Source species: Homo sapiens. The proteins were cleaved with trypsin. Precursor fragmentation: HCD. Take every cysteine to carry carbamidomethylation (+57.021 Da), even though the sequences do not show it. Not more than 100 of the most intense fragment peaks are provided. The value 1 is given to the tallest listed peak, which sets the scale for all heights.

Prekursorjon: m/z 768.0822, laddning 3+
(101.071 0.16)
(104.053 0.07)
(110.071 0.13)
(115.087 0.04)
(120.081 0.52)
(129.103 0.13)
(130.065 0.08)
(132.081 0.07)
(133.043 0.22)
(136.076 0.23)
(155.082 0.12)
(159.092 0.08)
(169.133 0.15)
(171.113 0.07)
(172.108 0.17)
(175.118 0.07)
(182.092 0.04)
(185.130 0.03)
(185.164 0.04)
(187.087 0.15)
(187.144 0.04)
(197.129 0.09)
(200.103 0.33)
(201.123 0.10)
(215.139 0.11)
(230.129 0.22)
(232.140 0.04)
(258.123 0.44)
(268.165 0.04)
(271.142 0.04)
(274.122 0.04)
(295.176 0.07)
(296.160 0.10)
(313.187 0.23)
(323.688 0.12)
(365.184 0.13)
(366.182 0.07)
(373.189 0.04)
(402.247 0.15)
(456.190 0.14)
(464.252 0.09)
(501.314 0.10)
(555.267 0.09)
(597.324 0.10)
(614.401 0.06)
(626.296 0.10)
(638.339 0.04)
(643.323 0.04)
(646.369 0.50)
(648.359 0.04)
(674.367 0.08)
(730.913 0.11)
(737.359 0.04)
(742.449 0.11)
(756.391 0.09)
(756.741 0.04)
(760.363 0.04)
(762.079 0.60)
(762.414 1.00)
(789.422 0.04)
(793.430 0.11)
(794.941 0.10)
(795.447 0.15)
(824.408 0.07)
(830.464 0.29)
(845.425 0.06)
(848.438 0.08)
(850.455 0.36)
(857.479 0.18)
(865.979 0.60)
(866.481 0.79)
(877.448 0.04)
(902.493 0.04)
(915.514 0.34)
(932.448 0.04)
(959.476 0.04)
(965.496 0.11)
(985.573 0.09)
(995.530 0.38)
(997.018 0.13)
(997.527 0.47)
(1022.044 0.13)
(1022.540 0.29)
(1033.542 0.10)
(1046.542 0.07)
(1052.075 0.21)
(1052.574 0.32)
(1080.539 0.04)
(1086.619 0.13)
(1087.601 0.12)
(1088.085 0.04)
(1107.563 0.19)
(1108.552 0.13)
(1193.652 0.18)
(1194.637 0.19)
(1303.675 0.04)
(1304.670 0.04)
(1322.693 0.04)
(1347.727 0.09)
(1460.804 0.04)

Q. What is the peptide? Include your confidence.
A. QALCVAAQLNFTKDQLVGLGR (confidence 99%)

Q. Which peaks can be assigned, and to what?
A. a1 = 101.071 | Imm-F = 120.081 | Imm-C(cam) = 133.043 | VA internal = 171.113 | a2 = 172.108 | y1 = 175.118 | b2-H2O = 182.092 | AL internal = 185.130 | b2 = 200.103 | y2 = 232.140 | AAQ internal = 271.142 | LC internal = 274.122 | b3-H2O = 295.176 | b3-NH3 = 296.160 | b3 = 313.187 | LCV internal = 373.189 | y4 = 402.247 | b4-NH3 = 456.190 | y5 = 501.314 | b5-NH3 = 555.267 | y6 = 614.401 | b6-NH3 = 626.296 | b6 = 643.323 | y12++ = 674.367 | y13++ = 730.913 | y7 = 742.449 | precursor-H2O+++ = 762.079 | precursor-NH3+++ = 762.414 | y14++ = 794.941 | y14++ 13C = 795.447 | b8-H2O = 824.408 | y15++ = 830.464 | y8 = 857.479 | y16++ = 865.979 | y16++ 13C = 866.481 | y17++ = 915.514 | y9 = 985.573 | y18++ = 995.530 | y19++ = 1052.075 | y19++ 13C = 1052.574 | y10 = 1086.619 | y20++ = 1087.601 | y12 = 1347.727 | y13 = 1460.804

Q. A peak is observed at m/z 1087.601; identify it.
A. The identity of the m/z 1087.601 peak is y20++: the last 20 residues (ALCVAAQLNFTKDQLVGLGR), charge 2+.

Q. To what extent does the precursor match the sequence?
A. The calculated m/z is 768.0827, so the error is -0.7 ppm.

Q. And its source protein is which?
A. Elongator complex protein 1 (ELP1, O95163), residues 1030 to 1050.